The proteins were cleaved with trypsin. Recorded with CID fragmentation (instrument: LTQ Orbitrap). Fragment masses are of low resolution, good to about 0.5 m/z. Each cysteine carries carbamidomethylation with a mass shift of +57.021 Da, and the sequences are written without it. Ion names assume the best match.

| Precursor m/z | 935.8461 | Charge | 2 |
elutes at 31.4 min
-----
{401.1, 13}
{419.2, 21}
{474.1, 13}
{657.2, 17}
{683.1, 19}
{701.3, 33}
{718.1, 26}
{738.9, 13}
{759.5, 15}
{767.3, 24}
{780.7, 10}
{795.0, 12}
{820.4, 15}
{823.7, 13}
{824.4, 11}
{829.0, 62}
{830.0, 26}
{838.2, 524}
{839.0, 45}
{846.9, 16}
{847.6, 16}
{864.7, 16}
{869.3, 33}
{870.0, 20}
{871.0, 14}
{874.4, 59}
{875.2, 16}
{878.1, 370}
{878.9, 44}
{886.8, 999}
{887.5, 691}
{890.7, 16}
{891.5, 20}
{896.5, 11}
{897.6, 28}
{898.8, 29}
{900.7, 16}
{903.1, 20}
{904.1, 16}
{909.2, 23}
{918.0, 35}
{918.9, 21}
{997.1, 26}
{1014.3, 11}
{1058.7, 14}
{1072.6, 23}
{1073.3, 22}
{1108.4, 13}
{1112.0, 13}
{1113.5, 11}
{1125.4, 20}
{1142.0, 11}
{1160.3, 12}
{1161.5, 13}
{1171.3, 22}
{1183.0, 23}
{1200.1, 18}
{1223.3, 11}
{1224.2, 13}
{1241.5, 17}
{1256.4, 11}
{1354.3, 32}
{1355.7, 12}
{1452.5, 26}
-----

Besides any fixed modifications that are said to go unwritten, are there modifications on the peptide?
Yes. Modification(s): cyclisation to pyroglutamate on the N-terminus, phosphorylation on S8 and phosphorylation on S10.

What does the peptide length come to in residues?
Length: 15 residues.

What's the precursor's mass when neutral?
Subtract 1.00728 from the m/z and multiply the result by 2: 1869.678 Da.

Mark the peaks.
y4 (419.2), y6 +S(+79.97)D (701.3), b7 (874.4), b11 (1452.5), y9-98 (1014.3), b9-98 (1072.6), b11-98 (1354.3), prec-98(2+) (886.8)

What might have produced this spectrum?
{"(-17.03)-QINYKEDS(+79.97)ES(+79.97)DGSQK": 0.85, "(-17.03)-QINYKEDS(+79.97)ESDGS(+79.97)QK": 0.10}
Positional isomers that this scan does not fully resolve.

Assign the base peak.
The ion prec-98(2+) accounts for m/z 886.8: the whole peptide after loss of phosphoric acid.

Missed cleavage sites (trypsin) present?
No cut occurred after K5, so the count is 1.